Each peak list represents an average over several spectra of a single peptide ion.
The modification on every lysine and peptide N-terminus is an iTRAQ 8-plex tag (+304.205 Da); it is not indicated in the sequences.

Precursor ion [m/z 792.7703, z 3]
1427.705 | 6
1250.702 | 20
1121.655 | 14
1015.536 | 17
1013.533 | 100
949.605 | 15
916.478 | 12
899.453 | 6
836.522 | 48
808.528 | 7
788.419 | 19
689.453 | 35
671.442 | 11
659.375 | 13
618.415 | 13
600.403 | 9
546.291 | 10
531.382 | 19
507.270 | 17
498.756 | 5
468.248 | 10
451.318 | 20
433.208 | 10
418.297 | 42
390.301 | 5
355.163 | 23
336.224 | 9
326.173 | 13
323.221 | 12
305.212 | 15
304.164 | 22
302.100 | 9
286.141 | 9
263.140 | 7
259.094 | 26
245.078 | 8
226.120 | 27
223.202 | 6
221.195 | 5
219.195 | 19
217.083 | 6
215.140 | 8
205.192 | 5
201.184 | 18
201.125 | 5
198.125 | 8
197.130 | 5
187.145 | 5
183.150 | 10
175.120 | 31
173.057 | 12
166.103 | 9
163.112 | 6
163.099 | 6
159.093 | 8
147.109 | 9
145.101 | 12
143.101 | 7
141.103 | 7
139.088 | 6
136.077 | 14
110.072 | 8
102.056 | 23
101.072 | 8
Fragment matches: 1013.53 [y8], 836.52 [b5], 418.30 [b1], 689.45 [b4], 175.12 [y1], 226.12 [internal-PQ], 259.09 [internal-EE], 355.16 [internal-PQE], 102.06 [imm E], 304.16 [y2], 1250.70 [b9], 531.38 [b2], 788.42 [y6], 507.27 [y8(2+)], 305.21 [tag ion], 949.61 [b6], 1121.66 [b8], 659.38 [y5], 618.42 [b3], 173.06 [internal-GD], 916.48 [y7], 671.44 [b4-H2O], 546.29 [y4], 433.21 [y3], 468.25 [internal-EIPQ], 286.14 [internal-IGD], 302.10 [internal-GDE], 600.40 [b3-H2O], 245.08 [internal-DE], 101.07 [imm Q], 198.13 [internal-PQ-CO], 808.53 [a5], 217.08 [internal-DE-CO], 1427.71 [y12], 899.45 [y7-NH3], 390.30 [a1], 201.13 [internal-LS], 498.76 [y8-NH3(2+)]
Candidates: {"ILSAFIGDEIPQEILEER": "99%"}
Modified residues: only the fixed ones
Theoretical neutral mass: 2375.2891 Da
Cleavages seen: 16 of 17
Source protein: Threonine synthase (thrC, P00934)
Organism: Escherichia coli

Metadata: The specimen is from Escherichia coli. Which fragmentation method? HCD.